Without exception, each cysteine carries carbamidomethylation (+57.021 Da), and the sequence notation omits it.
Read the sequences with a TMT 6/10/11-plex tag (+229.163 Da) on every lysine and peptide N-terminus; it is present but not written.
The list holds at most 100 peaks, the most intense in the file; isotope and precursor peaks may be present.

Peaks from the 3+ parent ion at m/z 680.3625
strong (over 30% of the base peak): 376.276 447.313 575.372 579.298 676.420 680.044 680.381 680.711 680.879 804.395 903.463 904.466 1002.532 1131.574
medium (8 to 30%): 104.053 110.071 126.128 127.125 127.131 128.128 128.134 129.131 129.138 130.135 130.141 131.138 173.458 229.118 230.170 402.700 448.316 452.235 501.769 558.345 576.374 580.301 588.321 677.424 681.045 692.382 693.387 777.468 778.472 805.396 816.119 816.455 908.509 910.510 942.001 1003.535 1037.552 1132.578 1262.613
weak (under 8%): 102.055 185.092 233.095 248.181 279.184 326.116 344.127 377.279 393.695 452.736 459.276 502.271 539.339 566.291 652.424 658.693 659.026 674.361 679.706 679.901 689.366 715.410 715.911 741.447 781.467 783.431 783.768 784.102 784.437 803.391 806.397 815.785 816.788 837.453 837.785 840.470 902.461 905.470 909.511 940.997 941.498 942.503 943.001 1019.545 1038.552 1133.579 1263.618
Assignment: TQETDVVEMTTQAK 99%
PTMs: only the fixed ones | Chemical formula: C80[13C]8H149N19[15N]2O31S | Calculated mass: 2038.0658 Da | Explained intensity: 62% | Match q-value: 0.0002 | From protein: Golgi-associated RAB2 interactor protein 5B (GARIN5B, Q8N5Q1) | Measured neutral mass: 2038.066 Da | Order taken from the database: T1-Q2
Peak assignments: 102.055 imm(E) | 104.053 imm(M) | 126.128 reporter | 127.125 reporter | 127.131 reporter | 128.128 reporter | 128.134 reporter | 129.131 reporter | 129.138 reporter | 130.135 reporter | 130.141 reporter | 131.138 reporter | 229.118 int(VE) | 230.170 cleaved tag | 233.095 int(MT) | 376.276 y1 | 377.279 y1 isotope | 447.313 y2 | 448.316 y2 isotope | 459.276 b2 | 558.345 y3-NH3 | 575.372 y3 | 576.374 y3 isotope | 588.321 b3 | 674.361 prec-H2O(3+) | 676.420 y4 | 677.424 y4 isotope | 689.366 b4 | 777.468 y5 | 778.472 y5 isotope | 804.395 b5 | 805.396 b5 isotope | 806.397 b5 2nd isotope | 903.463 b6 | 904.466 b6 isotope | 905.470 b6 2nd isotope | 908.509 y6 | 909.511 y6 isotope | 1002.532 b7 | 1003.535 b7 isotope | 1019.545 y7-H2O | 1037.552 y7 | 1038.552 y7 isotope | 1131.574 b8 | 1132.578 b8 isotope | 1133.579 b8 2nd isotope | 1262.613 b9 | 1263.618 b9 isotope

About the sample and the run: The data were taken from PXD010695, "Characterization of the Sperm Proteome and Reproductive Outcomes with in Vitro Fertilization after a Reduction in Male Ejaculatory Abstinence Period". Species sampled: Homo sapiens. Sample details: material: sperm from semen; clinical group: normal. Peptides were produced with trypsin as the protease. The measurements used Orbitrap Fusion as the mass spectrometer and HCD for fragmentation.